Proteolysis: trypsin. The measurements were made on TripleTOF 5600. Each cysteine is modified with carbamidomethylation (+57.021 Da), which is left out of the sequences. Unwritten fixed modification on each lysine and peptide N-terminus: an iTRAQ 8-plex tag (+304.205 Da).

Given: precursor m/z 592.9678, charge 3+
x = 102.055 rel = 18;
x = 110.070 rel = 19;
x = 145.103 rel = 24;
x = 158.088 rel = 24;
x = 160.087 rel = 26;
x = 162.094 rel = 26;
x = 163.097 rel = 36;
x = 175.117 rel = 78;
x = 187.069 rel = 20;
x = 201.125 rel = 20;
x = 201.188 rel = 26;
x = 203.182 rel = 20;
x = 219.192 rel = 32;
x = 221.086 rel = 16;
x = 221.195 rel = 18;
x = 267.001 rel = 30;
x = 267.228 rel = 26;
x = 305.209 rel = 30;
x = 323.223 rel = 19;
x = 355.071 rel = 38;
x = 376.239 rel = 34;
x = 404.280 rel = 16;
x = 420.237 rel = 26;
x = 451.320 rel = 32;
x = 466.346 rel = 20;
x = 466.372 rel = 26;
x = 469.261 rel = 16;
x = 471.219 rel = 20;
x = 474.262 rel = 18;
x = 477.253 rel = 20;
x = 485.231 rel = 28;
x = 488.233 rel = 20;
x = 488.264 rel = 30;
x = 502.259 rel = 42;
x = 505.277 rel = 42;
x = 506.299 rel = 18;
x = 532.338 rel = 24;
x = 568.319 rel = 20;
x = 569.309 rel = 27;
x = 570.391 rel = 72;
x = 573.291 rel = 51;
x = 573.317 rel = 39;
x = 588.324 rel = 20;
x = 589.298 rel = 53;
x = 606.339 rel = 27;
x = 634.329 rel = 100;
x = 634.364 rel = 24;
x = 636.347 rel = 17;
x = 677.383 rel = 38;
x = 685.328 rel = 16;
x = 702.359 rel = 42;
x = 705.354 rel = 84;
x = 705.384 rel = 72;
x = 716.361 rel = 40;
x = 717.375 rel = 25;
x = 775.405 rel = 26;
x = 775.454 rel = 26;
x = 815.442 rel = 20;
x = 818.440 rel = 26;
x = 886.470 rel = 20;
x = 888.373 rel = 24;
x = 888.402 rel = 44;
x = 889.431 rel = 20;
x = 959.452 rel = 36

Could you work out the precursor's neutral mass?
1775.882 Da [(m/z − 1.00728) × 3].

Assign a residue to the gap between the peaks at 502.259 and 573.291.
Difference 71.032, in line with alanine (A) (residue mass 71.037).

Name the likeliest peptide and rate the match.
AEEALAGEEAPTER [99%]

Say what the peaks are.
102.055: immonium E; 158.088: y1-NH3; 175.117: y1; 305.209: cleaved tag; 471.219: y9-H2O 2+; 485.231: y4-NH3; 502.259: y4; 573.291: y5; 606.339: a3; 634.329: b3; 685.328: y6-NH3; 705.384: b4; 818.440: b5; 888.402: y8; 959.452: y9

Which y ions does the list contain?
y1, y4, y5, y8 and y9.

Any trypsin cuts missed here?
None present.

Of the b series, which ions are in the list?
b3, b4 and b5.